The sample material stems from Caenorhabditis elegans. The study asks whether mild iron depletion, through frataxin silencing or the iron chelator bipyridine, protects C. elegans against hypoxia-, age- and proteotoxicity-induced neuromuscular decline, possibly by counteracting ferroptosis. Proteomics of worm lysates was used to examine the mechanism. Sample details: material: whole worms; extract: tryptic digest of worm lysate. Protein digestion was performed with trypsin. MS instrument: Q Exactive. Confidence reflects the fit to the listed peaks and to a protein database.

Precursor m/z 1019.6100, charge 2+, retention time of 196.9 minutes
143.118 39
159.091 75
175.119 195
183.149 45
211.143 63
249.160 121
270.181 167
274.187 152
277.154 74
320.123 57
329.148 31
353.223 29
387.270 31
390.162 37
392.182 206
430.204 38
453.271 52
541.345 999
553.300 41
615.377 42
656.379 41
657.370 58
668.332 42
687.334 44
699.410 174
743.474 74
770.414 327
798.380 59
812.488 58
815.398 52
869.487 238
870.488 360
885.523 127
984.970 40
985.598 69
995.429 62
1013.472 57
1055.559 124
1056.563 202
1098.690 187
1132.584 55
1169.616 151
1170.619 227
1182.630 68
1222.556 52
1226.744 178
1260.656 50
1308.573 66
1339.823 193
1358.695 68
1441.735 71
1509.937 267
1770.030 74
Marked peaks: 175.119 = y1 +R, 387.270 = y3 +VL, 615.377 = y5 +EV, 743.474 = y6 +K, 985.598 = y8 +LE, 1098.690 = y9 +L, 1226.744 = y10 +Q, 1339.823 = y11 +L, 1509.937 = y13 +GL, 270.181 = b3 +GLV, 143.118 = a2
Possible sequences:
1) GLVMQGLLQLLEKEVVLR (confidence 99%)
PTMs: none
Mass error: +1.7 ppm
Explained intensity: 23%
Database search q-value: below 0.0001
From protein: V-type proton ATPase subunit E (vha-8, Q95X44)
Species: Caenorhabditis elegans